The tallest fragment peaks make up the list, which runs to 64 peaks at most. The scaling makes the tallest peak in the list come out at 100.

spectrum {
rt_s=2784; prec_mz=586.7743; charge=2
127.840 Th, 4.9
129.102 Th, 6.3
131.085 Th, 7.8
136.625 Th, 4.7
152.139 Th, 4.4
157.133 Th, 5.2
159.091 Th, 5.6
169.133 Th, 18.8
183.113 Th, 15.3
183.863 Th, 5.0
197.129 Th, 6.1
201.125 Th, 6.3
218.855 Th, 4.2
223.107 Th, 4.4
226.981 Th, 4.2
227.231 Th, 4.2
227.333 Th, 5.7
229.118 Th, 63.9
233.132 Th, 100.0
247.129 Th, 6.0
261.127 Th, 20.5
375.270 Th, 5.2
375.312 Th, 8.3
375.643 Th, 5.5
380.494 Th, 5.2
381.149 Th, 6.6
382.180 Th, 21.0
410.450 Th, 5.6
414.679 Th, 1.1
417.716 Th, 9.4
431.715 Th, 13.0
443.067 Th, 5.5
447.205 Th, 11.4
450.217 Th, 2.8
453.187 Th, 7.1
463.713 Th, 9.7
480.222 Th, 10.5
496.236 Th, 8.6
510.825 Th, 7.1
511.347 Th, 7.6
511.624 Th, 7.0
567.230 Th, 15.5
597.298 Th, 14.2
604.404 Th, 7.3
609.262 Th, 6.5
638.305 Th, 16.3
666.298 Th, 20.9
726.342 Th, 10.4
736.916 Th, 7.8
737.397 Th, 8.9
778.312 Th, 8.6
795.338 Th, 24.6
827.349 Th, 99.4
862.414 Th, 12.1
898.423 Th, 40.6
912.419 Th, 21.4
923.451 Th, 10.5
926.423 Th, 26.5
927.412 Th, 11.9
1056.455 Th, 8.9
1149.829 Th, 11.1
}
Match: M[Oxidation]IWEHNVEV
Confidence: near certain, 99%
Next best: none close
Modified residues: oxidation on M1; Chemical formula: C52H77N13O16S; Bond coverage: 5 of 8; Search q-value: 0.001; Species: Homo sapiens; Neutral mass: 1171.534 Da; Order not fixed by the main ion series: M1-I2, H5-N6, E8-V9
Annotated peaks: y2 (247.129); y5 (597.298); y6 (726.342); y7 (912.419); b2 (261.127); b3 (447.205); b6 (827.349); b7 (926.423); b7++ (463.713); y2-H2O (229.118); b2-CH4SO (197.129); b7-CH4SO (862.414); a2 (233.132); a7 (898.423); int EHN (381.149); int WEH (453.187); int EHNV (480.222); int WEHN (567.230); W immonium (159.091)

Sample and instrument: The sample under study is from Homo sapiens. Recorded for this sample: strain: SU-DIPG43; material: cultured cells; health: diffuse intrinsic pontine glioma; medium: tumor stem medium; extract: HLA-A2 peptide pull-down (BB7.2); method: Q Exactive Plus, nanoLC-MS/MS DDA. These are peptides measured without any protease digest.